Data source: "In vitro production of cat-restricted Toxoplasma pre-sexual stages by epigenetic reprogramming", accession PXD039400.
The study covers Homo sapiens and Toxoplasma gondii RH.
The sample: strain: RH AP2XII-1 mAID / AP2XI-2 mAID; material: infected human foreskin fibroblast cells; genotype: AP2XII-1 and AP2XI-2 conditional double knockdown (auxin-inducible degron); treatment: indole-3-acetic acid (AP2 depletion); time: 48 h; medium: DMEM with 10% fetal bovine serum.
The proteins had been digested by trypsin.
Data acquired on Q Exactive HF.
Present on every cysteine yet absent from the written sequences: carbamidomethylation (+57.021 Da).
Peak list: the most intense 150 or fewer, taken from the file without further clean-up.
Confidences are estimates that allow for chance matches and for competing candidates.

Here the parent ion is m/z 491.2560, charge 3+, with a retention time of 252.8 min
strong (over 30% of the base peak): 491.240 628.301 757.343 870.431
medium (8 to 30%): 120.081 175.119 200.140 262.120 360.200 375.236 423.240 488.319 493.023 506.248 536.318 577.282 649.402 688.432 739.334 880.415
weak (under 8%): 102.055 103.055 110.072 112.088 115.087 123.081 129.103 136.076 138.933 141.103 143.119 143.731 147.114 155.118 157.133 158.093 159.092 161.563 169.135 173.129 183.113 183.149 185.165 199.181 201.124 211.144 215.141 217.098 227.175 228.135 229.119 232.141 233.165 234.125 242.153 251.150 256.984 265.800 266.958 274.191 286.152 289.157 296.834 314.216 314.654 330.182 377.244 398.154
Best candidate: NIFNLLEHMGAGR
Match confidence: very strong, 99%
Modified residues: none
Chemical formula: C64H102N20O18S
Calculated monoisotopic mass: 1470.7402 Da
Mass error: +4.1 ppm
Matched intensity: 58%
Bond coverage: 7 of 12
Assigned peaks: 757.343 is y7+, 870.431 is y8+, 628.301 is y6+, 200.140 is a2+, 262.120 is internal-FN, 360.200 is y4+, 739.334 is y7-H2O+, 120.081 is imm(F), 175.119 is y1+, 314.654 is y6++, 228.135 is b2+, 286.152 is y3-NH3+, 110.072 is imm(H), 199.181 is internal-LL-CO, 227.175 is internal-LL, 158.093 is y1-NH3+, 232.141 is y2+, 234.125 is internal-FN-CO, 102.055 is imm(E), 112.088 is imm(R-NH3)
Likely co-fragmented peptide: LATHLLMSLLISR (3+, m/z 489.96): 375.236 is y3+, 488.319 is y4+, 536.318 is b5+, 649.402 is b6+